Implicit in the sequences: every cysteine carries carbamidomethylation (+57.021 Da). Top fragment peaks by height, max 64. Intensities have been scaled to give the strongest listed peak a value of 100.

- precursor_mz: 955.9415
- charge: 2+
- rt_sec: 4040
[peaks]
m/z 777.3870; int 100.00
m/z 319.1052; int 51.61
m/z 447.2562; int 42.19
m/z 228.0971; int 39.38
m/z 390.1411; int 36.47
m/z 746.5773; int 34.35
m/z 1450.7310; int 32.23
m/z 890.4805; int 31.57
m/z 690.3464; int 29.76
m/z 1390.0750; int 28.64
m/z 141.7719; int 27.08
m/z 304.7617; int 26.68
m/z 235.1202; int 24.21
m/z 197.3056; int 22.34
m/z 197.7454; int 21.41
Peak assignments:
y5 690.3464
y6 777.3870
y7 890.4805
Plausible peptides:
* QDAKACAEM[+15.9949]ISTWVER [possible]
Observed mass: 1909.868 Da

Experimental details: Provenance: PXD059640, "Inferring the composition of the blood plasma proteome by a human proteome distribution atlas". The sample comes from Homo sapiens. Digestion: trypsin. The peptide ions were fragmented by HCD; the mass spectrometer was Q Exactive.